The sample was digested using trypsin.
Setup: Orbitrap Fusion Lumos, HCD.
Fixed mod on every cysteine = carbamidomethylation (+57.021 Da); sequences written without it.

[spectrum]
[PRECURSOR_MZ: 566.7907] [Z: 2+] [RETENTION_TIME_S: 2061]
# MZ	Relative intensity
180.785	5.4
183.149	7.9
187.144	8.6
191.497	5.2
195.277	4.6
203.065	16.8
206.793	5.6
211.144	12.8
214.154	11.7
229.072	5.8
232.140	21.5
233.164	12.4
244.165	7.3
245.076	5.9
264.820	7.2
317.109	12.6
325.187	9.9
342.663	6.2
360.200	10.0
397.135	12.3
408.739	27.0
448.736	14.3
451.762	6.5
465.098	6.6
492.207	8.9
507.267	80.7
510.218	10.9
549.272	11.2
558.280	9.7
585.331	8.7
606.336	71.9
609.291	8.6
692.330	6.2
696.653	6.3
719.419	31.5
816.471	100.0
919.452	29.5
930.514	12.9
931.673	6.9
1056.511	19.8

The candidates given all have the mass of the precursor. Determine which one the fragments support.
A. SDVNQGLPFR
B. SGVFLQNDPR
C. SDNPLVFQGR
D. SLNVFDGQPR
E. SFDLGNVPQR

Option C. Counting the matched b and y ions gives 2 for A, 0 for B, 10 for C, 0 for D and 0 for E.

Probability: 0.99
Labelled peaks:
| m/z | ion |
|---|---|
| 816.471 | y7 |
| 507.267 | y4 |
| 606.336 | y5 |
| 719.419 | y6 |
| 408.739 | y7^2 |
| 232.140 | y2 |
| 203.065 | b2 |
| 930.514 | y8 |
| 211.144 | int PL |
| 317.109 | b3 |
| 397.135 | b4-17 |
| 510.218 | b5-17 |
| 360.200 | y3 |
| 325.187 | int NPL |
| 558.280 | precursor-17^2 |
| 609.291 | b6-17 |
| 183.149 | int PL-28 |